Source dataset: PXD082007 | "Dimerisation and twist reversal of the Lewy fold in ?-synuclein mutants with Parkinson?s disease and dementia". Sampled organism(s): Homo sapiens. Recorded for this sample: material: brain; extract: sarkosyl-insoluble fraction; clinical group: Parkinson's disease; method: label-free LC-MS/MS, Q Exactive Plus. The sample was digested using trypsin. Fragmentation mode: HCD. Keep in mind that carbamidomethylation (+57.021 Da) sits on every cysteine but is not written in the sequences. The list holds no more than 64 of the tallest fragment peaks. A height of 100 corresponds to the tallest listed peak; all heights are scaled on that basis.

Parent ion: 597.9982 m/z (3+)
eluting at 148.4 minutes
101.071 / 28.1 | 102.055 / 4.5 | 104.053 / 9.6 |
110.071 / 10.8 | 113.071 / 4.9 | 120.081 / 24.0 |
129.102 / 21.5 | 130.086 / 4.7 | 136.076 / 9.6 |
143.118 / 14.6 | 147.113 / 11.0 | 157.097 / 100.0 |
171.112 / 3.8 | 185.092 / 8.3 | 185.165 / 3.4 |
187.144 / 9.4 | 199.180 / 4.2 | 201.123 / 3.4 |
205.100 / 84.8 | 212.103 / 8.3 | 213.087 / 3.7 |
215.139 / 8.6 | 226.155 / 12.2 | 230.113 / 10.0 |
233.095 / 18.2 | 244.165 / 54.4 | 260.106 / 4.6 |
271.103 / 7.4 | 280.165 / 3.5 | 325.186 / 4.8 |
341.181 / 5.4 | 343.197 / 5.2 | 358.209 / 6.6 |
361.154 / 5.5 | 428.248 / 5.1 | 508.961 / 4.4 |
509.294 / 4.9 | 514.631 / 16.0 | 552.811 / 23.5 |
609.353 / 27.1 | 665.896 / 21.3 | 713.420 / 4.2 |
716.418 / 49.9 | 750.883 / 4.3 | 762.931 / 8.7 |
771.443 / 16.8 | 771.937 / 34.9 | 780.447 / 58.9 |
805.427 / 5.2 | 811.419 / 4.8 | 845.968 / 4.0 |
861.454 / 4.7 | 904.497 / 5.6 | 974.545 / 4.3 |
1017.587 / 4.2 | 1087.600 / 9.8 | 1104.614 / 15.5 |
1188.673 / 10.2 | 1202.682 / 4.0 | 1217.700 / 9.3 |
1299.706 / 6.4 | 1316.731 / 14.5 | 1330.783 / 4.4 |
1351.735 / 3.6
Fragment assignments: 147.113 (y1 +K), 244.165 (y2 +P), 358.209 (y3 +N), 805.427 (y6 +RQY), 904.497 (y7 +V), 1017.587 (y8 +L), 509.294 (y8(2+)), 1104.614 (y9 +S), 552.811 (y9(2+)), 1217.700 (y10 +L), 609.353 (y10(2+)), 1330.783 (y11 +L), 665.896 (y11(2+)), 716.418 (y12(2+) +T), 780.447 (y13(2+) +Q), 845.968 (y14(2+) +M), 233.095 (b2 +TM), 361.154 (b3 +Q), 129.102 (y1-18), 130.086 (y1-17), 226.155 (y2-18), 341.181 (y3-17), 771.443 (y13-18(2+)), 771.937 (y13-17(2+)), 205.100 (a2), 187.144 (internal-TL-28), 201.123 (internal-LS), 212.103 (internal-NP), 215.139 (internal-TL), 230.113 (internal-QT), 260.106 (internal-MQ), 325.186 (internal-QTL-18), 343.197 (internal-QTL), 101.071 (immonium Q), 104.053 (immonium M), 136.076 (immonium Y)
Rank 1: TMQTLLSLVRQYNPK
Confidence in the match: 0.99
Modified residues: none; Calculated mass: 1790.9713 Da; Bond coverage: 12 of 14; Source protein: Hypoxanthine-guanine phosphoribosyltransferase (HPRT1, P00492); Protein positions: 142-156; Organism: Homo sapiens; Measured neutral mass: 1790.973 Da